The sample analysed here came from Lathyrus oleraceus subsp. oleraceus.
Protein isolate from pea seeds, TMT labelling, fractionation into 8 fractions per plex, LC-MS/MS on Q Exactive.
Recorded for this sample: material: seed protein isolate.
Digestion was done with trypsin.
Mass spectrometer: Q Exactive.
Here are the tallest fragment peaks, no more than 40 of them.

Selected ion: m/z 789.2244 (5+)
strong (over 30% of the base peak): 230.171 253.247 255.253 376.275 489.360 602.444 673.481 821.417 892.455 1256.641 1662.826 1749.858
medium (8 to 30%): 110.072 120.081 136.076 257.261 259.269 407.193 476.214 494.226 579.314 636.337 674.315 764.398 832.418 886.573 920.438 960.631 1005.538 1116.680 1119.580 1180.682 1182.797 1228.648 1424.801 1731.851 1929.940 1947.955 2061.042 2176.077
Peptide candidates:
1) (+229.16)-MFAGAGGALGGHPPPDSPTLDSSEQVYISSLALLK(+229.16) (near certain)
PTMs: a TMT 6/10/11-plex tag on the N-terminus and a TMT 6/10/11-plex tag on K35 | Intensity explained: 77% | Cleavages seen: 18 of 34 | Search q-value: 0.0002 | Source protein: Variant 2, multicatalytic endopeptidase (KIW84_060305, A0A9D4W281) | Stretches of unproven order: M1-A3, A5-G6, P13-D16, P18-T19, S22-I28, S29-L31
Interpreted peaks:
- 110.072: immonium H
- 120.081: immonium F
- 136.076: immonium Y
- 230.171: cleaved tag
- 376.275: y1
- 407.193: int(PPPD)
- 489.360: y2
- 494.226: int(PPPDS)
- 579.314: b3
- 602.444: y3
- 636.337: b4
- 673.481: y4
- 764.398: b6
- 821.417: b7
- 892.455: b8
- 960.631: y7
- 1005.538: b9
- 1119.580: b11
- 1228.648: a12
- 1256.641: b12
- 1662.826: b16
- 1731.851: b17-H2O
- 1749.858: b17
- 1929.940: b19-H2O
- 1947.955: b19
- 2061.042: b20
- 2176.077: b21